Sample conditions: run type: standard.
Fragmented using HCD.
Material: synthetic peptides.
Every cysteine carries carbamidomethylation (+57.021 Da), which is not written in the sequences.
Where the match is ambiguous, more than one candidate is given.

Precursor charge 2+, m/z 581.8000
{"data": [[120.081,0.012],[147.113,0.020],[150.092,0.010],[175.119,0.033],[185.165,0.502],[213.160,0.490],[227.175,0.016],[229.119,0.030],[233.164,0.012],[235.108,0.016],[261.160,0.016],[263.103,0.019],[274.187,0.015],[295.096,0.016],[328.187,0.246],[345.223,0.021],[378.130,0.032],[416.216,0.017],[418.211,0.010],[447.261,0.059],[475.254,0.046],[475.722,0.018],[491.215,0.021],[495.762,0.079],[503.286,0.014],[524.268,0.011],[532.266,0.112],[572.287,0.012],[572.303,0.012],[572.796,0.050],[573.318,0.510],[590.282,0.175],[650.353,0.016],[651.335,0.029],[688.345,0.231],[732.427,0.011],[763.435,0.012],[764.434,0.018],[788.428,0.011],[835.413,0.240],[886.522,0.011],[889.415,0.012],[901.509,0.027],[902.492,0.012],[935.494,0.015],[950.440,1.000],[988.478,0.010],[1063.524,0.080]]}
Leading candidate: VLDFDPMAVR
Probability correct: 99%
PTMs: none
Chemical formula: C52H83N13O15S
Mass error: +0.2 ppm
Bond coverage: 8 of 9
Precursor neutral mass: 1161.585 Da
Assigned peaks: 950.440 (y8), 573.318 (y5), 185.165 (a2), 213.160 (b2), 328.187 (b3), 835.413 (y7), 688.345 (y6), 590.282 (b5), 532.266 (y9^2), 1063.524 (y9), 447.261 (a4), 572.796 (precursor-H2O^2), 475.254 (b4), 175.119 (y1), 378.130 (internal DFD), 229.119 (internal LD), 345.223 (y3), 491.215 (internal LDFD), 263.103 (internal DF), 475.722 (y8^2), 235.108 (internal DF-CO), 274.187 (y2), 120.081 (immonium F), 889.415 (b8), 418.211 (y7^2), 988.478 (b9)